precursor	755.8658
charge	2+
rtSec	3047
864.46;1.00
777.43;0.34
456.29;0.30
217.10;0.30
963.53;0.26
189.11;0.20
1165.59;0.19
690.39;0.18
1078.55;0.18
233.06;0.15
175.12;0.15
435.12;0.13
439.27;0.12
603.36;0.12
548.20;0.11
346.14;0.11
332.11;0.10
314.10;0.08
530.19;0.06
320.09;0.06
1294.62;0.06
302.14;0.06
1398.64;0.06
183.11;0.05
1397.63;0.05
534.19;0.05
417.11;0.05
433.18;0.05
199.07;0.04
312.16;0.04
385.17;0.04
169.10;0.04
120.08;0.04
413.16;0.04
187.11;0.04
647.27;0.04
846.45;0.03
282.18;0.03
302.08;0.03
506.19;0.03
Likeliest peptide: LCESDVSSSFPALR, high
Calculated mass: 1509.7133 Da | Mass error: +2.4 ppm | Matched intensity: 93% | Backbone bonds with an ion: 11 of 13 | Order taken from the database: P11-L13
Peak assignments:
  175.12 y1
  456.29 y4
  603.36 y5
  690.39 y6
  777.43 y7
  864.46 y8
  963.53 y9
  1078.55 y10
  1165.59 y11
  1294.62 y12
  1397.63 y13
  217.10 b2
  346.14 b3
  433.18 b4
  548.20 b5
  647.27 b6
  439.27 y4-NH3
  846.45 y8-H2O
  530.19 b5-H2O
  189.11 a2
  169.10 int(PA)
  187.11 int(VS)
  233.06 int(CE)
  282.18 int(PAL)
  302.08 int(CES-H2O)
  302.14 int(SDV)
  314.10 int(ESD-H2O)
  320.09 int(CES)
  332.11 int(ESD)
  435.12 int(CESD)
  120.08 imm(F)
  1398.64 y13 M+1

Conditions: Protease: trypsin. Fragmentation was done with HCD.